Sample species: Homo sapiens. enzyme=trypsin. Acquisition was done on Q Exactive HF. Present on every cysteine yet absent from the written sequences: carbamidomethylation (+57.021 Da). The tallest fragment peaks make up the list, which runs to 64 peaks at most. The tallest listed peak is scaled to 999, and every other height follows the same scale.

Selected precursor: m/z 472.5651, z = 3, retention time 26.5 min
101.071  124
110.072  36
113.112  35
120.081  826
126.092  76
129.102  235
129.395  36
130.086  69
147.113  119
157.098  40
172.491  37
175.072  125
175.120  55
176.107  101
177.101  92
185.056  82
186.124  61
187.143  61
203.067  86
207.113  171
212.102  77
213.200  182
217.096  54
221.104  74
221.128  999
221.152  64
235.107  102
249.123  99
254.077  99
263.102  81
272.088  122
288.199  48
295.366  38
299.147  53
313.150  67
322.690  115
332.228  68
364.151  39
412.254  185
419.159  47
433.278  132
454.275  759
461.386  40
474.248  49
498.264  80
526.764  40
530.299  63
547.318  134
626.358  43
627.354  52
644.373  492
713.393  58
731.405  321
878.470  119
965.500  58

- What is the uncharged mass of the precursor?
  A neutral mass of 1414.673 Da follows from (m/z − 1.00728) × 3.

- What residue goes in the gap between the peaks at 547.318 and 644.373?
  The separation is 97.055, consistent with proline (P) at residue mass 97.053.

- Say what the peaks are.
  y1 +K (147.113), y3 +GK (332.228), y4 +T (433.278), y5 +N (547.318), y6 +P (644.373), y6 2+ (322.690), y7 +S (731.405), y8 +F (878.470), y9 +S (965.500), y10 2+ +S (526.764), b2 +TF (249.123), b3 +D (364.151), y1-H2O (129.102), y1-NH3 (130.086), y5-NH3 (530.299), y6-H2O (626.358), y6-NH3 (627.354), y7-H2O (713.393), y9-H2O 2+ (474.248), a2 (221.128), int(SS) (175.072), int(DS-H2O) (185.056), int(GK) (186.124), int(DS) (203.067), int(SF-CO) (207.113), int(PN) (212.102), int(SF-H2O) (217.096), int(SF) (235.107), int(FD) (263.102), int(PNT) (313.150), int(PNTGK) (498.264), Imm-F (120.081)

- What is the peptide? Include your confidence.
  TFDSSFSPNTGKK
Assignment confidence: 99%
Also possible: none found